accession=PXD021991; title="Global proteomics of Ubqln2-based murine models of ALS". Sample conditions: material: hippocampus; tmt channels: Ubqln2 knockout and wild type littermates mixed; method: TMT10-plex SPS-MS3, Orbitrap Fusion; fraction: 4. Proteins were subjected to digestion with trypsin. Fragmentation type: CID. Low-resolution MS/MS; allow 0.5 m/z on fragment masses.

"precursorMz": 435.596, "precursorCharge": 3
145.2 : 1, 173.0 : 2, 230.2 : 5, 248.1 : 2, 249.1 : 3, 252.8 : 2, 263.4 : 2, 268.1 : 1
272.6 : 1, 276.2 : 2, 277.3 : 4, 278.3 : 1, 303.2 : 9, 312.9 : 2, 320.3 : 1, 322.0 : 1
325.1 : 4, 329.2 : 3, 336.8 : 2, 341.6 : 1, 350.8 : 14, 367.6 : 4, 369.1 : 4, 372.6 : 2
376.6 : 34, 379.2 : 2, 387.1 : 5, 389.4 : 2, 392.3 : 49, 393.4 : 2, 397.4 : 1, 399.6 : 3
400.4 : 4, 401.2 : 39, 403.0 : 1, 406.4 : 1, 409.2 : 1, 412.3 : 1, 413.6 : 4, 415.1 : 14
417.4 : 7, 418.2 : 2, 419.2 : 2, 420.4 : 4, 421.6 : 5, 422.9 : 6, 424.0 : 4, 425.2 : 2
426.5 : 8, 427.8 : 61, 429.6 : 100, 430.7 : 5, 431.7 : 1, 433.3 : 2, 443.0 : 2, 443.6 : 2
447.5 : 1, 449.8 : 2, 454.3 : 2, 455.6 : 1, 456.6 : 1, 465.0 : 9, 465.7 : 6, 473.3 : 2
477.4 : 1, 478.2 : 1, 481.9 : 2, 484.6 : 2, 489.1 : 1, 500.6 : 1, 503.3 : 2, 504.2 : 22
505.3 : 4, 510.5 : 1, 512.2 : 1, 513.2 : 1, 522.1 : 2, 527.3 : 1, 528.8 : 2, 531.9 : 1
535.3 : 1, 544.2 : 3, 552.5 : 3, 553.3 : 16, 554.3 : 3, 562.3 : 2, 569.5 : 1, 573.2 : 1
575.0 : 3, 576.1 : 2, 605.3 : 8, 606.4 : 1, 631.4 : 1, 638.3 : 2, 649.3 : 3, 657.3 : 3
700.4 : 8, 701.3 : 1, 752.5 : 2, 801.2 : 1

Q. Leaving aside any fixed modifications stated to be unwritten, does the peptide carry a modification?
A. Yes (a TMT 6/10/11-plex tag on the N-terminus and a TMT 6/10/11-plex tag on K8).

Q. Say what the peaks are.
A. y2 +GK(tmt) at 433.3, y3 +A at 504.2, y4 +T at 605.3, y4^2+ at 303.2, y5 +F at 752.5, y5^2+ at 376.6, b3 +(tmt)-HSV at 553.3, b4 +F at 700.4, b4^2+ at 350.8, b5^2+ +T at 401.2, b7^2+ +AG at 465.0, b5-18^2+ at 392.3, b6-18^2+ at 427.8, prec-18^3+ at 429.6, y3 M+1 at 505.3, b3 M+1 at 554.3, y4 M+1 at 606.4, b4 M+1 at 701.3

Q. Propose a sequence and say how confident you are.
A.
- (tmt)-HSVFTAGK(tmt)	secure, 99%